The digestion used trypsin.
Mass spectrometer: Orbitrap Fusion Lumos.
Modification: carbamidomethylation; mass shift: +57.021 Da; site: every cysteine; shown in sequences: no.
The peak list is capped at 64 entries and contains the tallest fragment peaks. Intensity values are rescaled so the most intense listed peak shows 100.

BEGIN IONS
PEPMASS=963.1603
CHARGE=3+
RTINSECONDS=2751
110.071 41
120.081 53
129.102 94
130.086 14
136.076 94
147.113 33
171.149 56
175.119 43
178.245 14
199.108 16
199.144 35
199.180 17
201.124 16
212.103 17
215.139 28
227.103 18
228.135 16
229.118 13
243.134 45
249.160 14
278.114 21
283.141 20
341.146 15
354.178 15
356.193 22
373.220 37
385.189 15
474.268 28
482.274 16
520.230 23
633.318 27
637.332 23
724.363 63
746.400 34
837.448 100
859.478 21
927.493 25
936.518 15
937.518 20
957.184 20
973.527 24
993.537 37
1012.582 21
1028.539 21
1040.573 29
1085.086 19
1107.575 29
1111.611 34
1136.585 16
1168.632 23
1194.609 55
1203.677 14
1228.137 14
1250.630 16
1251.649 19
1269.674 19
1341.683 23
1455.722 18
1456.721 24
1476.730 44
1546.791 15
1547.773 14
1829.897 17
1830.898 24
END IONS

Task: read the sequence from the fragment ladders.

The precursor has m/z 963.1603 and charge 3+, which gives a neutral mass of 2886.459 Da.

y-ion series, C-terminus onward, starting at 19.018 (water plus a proton):
y1 175.119: +156.101 = R
y3 373.220: +198.101 = a gap that could be P + T
y4 474.268: +101.048 = T
y5 637.332: +163.064 = Y
y6 724.363: +87.031 = S
y7 837.448: +113.085 = L/I
y8 936.518: +99.070 = V
y9 993.537: +57.019 = G
y10 1107.575: +114.038 = N
y11 1194.609: +87.034 = S
y12 1341.683: +147.074 = F
y13 1455.722: +114.039 = N
End of the y ladder to MH+: 1431.74 = an unresolved gap

b ladder, read from the N-terminal end, beginning with a proton (1.007):
b2 243.134: +242.127 = a gap that could be E + L/I, or K + N
b 927.493: +684.359 = an unresolved gap
b 1040.573: +113.080 = L/I
b 1111.611: +71.038 = A
b 1168.632: +57.021 = G
b 1269.674: +101.042 = T
b 1546.791: +277.117 = a gap that could be N + Y

Across the two ladders, b 1269.674 to the complement of y 1455.722: 163.08 = Y

These singly charged ions give only part of the sequence: [242.127 Da][684.359 Da]LAGTYNFSNGVLSYT[198.101 Da]R. Read L as L or I.

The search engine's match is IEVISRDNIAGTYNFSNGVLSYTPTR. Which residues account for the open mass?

The gap of 242.127 is IE, calculated 242.127.
The gap of 684.359 is VISRDN, calculated 684.355.
The gap of 198.101 is PT, calculated 198.100.
Calculated mass 2886.451 Da; observed 2886.459 Da.

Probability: 99%
Assignments: 175.119 y1+, 373.220 y3+, 474.268 y4+, 637.332 y5+, 724.363 y6+, 837.448 y7+, 936.518 y8+, 993.537 y9+, 1107.575 y10+, 1194.609 y11+, 1341.683 y12+, 1455.722 y13+, 243.134 b2+, 927.493 b8+, 1040.573 b9+, 1111.611 b10+, 1168.632 b11+, 1269.674 b12+, 1546.791 b14+, 356.193 y3-NH3+, 1829.897 y17-H2O+, 215.139 a2+, 1012.582 a9+, 199.108 int TP, 201.124 int IS, 228.135 int NI, 229.118 int EV, 278.114 int YN, 120.081 imm F, 136.076 imm Y, 1456.721 y13+ M+1, 1830.898 y17-H2O+ M+1